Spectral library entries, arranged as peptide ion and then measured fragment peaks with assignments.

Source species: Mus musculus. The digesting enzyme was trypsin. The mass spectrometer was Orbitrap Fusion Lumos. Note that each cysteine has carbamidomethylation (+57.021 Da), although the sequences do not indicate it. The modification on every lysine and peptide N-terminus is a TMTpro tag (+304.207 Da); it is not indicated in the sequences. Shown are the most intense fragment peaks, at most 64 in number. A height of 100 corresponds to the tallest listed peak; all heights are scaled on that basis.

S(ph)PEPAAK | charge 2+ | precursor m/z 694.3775
110.0711 12
112.0503 30
136.0616 7
139.0863 6
148.8519 6
148.8617 9
148.8805 8
148.8818 8
148.8895 5
152.0564 61
167.0812 11
175.1187 11
185.0919 6
195.0762 6
215.1387 20
224.1018 10
226.1184 9
230.1699 31
232.1764 6
248.1934 13
250.1183 30
272.1726 22
284.1601 6
305.2140 23 cleaved tag
323.2248 21
345.7264 6 y4(2+)
348.2559 6
353.1443 6
374.2353 60
376.2510 28
388.2874 11
392.2458 12
395.1935 7 int. PEPA
447.2881 28
451.3193 31 y1
464.3146 8
522.3563 16 y2
535.3280 5
572.3350 6
575.3464 37
600.3301 21 b3-H3PO4
636.3845 7
644.3680 12
645.3453 20
645.3876 71 precursor-H3PO4(2+)
651.3262 7
654.3461 7
654.3929 31
662.3781 36
690.4454 72 y4
698.3071 5 b3
706.4887 10
768.4185 5 b5-H3PO4
788.3853 9
839.4556 5 b6-H3PO4
888.4874 6
916.5396 31 y6
1042.5809 15
1133.5588 9
1134.6473 100
1151.6588 15
1276.5638 7
1822.9120 15
1825.9204 13
Reliability: confident, 98%